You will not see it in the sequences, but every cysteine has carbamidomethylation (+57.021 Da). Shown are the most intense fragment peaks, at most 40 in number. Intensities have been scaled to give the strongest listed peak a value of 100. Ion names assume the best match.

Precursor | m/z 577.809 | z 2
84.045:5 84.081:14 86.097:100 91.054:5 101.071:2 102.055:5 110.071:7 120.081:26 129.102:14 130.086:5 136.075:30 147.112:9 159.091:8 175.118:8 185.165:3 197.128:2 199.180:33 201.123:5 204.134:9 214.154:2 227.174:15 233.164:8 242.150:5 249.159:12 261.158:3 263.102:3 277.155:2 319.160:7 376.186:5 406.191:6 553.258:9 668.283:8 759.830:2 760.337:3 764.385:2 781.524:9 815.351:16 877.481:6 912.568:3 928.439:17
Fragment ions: 84.081 K-NH3 immonium, 86.097 L/I immonium, 120.081 F immonium, 129.102 y1-H2O, 130.086 y1-NH3, 147.112 y1, 199.180 a2, 204.134 y2, 227.174 b2, 233.164 int. IF-CO, 261.158 int. IF, 263.102 int. FD, 319.160 y3, 376.186 int. IFD, 406.191 y4, 553.258 y5, 668.283 y6, 815.351 y7, 928.439 y8
Top hit: IIIFDFSDGK
Estimated confidence: near certain, 99%
Modifications: none
Calculated monoisotopic mass: 1153.6019 Da
Bond coverage: 8 of 9
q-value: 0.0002
Precursor neutral mass: 1153.603 Da
Order not shown by the fragments: none

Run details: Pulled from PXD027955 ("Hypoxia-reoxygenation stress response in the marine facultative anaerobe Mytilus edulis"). Taxon: Mytilus edulis. Sample details: material: digestive gland mitochondria; extract: phosphoprotein enrichment; treatment: hypoxia-reoxygenation (10 min anoxia, 15 min reoxygenation). Enzyme used for proteolysis: trypsin. Spectra from Q Exactive.